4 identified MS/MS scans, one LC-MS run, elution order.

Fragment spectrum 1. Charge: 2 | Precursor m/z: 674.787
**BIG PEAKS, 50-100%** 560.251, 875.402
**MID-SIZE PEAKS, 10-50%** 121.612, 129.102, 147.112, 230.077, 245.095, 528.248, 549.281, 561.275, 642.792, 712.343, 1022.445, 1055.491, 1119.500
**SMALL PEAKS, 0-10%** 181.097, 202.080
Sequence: DNPM[+15.9949]YYC[+57.0215]NKK [0.99]
Share of listed intensity explained: 92% | Bond coverage: 6 of 9 | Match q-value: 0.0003 | Observed mass: 1347.559 Da
Peak annotations:
y8++: 560.251
y6+: 875.402
y8-CH4SO++: 528.248
PM[+15.9949] internal: 245.095
y5+: 712.343
b2+: 230.077
y8-CH4SO+: 1055.491
y1-H2O+: 129.102
y1+: 147.112
y8+: 1119.500
precursor-CH4SO++: 642.792
y7+: 1022.445
y4+: 549.281
a2+: 202.080

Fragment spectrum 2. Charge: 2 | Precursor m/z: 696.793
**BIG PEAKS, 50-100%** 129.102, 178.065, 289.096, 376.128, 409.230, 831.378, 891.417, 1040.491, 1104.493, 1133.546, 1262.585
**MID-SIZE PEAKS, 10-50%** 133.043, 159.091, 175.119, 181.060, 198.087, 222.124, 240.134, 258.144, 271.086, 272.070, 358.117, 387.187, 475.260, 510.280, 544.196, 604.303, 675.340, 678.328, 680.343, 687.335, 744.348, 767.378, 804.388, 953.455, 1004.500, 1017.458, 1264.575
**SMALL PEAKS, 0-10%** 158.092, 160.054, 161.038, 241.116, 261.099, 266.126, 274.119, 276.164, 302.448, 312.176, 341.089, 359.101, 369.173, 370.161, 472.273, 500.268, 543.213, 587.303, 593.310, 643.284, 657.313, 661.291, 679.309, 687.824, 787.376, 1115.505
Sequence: C[+57.0215]QSWSSM[+15.9949]TPHR [0.99]
Share of listed intensity explained: 52% | Bond coverage: 9 of 10 | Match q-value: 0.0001 | Observed mass: 1391.571 Da
Peak annotations:
b2+: 289.096
y7+: 831.378
y9+: 1104.493
y9-CH4SO+: 1040.491
b3+: 376.128
y3+: 409.230
y1+: 175.119
y7-CH4SO+: 767.378
y8+: 1017.458
a1+: 133.043
y6+: 744.348
b2-NH3+: 272.070
y8-CH4SO+: 953.455
b3-H2O+: 358.117
y4+: 510.280
y6-CH4SO+: 680.343
imm(W): 159.091
b4-H2O+: 544.196
b2-H2O+: 271.086
SW internal: 274.119
y5+: 657.313
b3-NH3+: 359.101
a2+: 261.099
y2+: 312.176
y1-NH3+: 158.092

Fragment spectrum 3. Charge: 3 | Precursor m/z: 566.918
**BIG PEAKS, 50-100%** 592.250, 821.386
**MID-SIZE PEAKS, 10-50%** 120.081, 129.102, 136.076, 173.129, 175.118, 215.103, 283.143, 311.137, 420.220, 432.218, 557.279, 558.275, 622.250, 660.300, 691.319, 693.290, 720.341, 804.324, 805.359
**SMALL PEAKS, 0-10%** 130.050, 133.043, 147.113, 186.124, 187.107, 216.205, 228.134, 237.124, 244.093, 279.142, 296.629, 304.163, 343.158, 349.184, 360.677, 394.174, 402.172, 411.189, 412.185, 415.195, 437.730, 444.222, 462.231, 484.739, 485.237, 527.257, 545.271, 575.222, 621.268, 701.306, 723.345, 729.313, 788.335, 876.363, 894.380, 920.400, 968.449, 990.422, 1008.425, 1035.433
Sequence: EGKFTDSENVC[+57.0215]QER [0.99]
Share of listed intensity explained: 39% | Bond coverage: 7 of 13 | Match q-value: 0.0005 | Observed mass: 1697.732 Da
Peak annotations:
y4+: 592.250
y3+: 432.218
y6+: 805.359
y1+: 175.118
y5+: 691.319
imm(F): 120.081
b6-H2O+: 660.300
b5-H2O+: 545.271
y6-NH3+: 788.335
y4-NH3+: 575.222
b8-H2O+: 876.363
b9+: 1008.425
y3-NH3+: 415.195
b9-H2O+: 990.422
b4-H2O+: 444.222
b8+: 894.380
y2+: 304.163
b4+: 462.231
y6-H2O++: 394.174
imm(C(cam)): 133.043
y4++: 296.629
ENV internal: 343.158

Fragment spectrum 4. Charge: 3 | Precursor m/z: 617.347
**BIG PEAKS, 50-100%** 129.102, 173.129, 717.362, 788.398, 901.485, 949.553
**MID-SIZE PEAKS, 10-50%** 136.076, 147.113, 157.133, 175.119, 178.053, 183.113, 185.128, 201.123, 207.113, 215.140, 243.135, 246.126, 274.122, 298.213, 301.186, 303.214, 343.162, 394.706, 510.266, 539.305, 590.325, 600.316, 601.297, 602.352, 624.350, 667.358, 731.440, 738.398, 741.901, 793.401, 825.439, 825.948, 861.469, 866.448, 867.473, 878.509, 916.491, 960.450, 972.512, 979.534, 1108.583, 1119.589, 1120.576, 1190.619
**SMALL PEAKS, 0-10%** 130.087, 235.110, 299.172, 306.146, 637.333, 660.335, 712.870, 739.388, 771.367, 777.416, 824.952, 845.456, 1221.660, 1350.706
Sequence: ALLAYAFALAGNQDKRK [0.90]
Share of listed intensity explained: 20% | Bond coverage: 7 of 16 | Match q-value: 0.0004 | Observed mass: 1849.019 Da
Peak annotations:
y1-H2O+: 129.102
y2+: 303.214
imm(Y): 136.076
b2+: 185.128
a2+: 157.133
y1+: 147.113
y8+: 916.491
y11++: 624.350
b3+: 298.213
y15-NH3++: 824.952
y1-NH3+: 130.087
y7+: 845.456

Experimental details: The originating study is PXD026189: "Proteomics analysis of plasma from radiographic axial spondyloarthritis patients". Species sampled: Homo sapiens. Experimental condition: material: depleted plasma; treatment: adalimumab; clinical group: axial spondyloarthritis, non-responder. Digestion enzyme: trypsin. Mass spectrometer used: Q Exactive HF.